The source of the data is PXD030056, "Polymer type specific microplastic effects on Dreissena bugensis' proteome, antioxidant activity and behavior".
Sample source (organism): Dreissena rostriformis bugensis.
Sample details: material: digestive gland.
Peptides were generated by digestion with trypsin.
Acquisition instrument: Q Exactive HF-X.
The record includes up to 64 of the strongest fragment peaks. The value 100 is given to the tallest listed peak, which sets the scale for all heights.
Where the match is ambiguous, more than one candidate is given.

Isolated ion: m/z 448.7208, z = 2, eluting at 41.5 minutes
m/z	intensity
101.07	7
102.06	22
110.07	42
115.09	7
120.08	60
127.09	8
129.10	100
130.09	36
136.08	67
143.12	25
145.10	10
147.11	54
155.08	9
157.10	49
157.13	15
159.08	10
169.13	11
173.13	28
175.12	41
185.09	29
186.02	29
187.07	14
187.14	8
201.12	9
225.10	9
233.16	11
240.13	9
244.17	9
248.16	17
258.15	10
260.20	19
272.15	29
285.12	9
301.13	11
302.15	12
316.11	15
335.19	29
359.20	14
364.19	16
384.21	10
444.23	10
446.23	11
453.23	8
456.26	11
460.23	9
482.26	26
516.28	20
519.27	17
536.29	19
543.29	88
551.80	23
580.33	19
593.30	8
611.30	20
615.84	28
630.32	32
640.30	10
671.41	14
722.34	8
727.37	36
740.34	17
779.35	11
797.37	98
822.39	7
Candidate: VGEEFSTK (99%)
Mods: none; Monoisotopic mass: 895.4287 Da; Matched intensity: 39%; Backbone bonds with an ion: 7 of 7; Source protein: Uncharacterized protein (DPMN_000739, A0A9D4MH89); Precursor neutral mass: 895.427 Da; Order not fixed by the main ion series: none
Identified fragments:
101.07	7	n/a
102.06	22	E immonium
110.07	42	n/a
115.09	7	n/a
120.08	60	F immonium
127.09	8	n/a
129.10	100	a2
130.09	36	y1-NH3
136.08	67	n/a
143.12	25	n/a
145.10	10	n/a
147.11	54	y1
155.08	9	n/a
157.10	49	b2
157.13	15	n/a
159.08	10	n/a
169.13	11	n/a
173.13	28	n/a
175.12	41	n/a
185.09	29	n/a
186.02	29	n/a
187.07	14	n/a
187.14	8	n/a
201.12	9	n/a
225.10	9	n/a
233.16	11	n/a
240.13	9	n/a
244.17	9	n/a
248.16	17	y2
258.15	10	a3
260.20	19	n/a
272.15	29	n/a
285.12	9	n/a
301.13	11	n/a
302.15	12	n/a
316.11	15	internal GEE
335.19	29	y3
359.20	14	n/a
364.19	16	n/a
384.21	10	n/a
444.23	10	n/a
446.23	11	n/a
453.23	8	n/a
456.26	11	n/a
460.23	9	n/a
482.26	26	y4
516.28	20	n/a
519.27	17	n/a
536.29	19	n/a
543.29	88	n/a
551.80	23	n/a
580.33	19	n/a
593.30	8	n/a
611.30	20	y5
615.84	28	n/a
630.32	32	n/a
640.30	10	n/a
671.41	14	n/a
722.34	8	y6-H2O
727.37	36	n/a
740.34	17	y6
779.35	11	y7-H2O
797.37	98	y7
822.39	7	n/a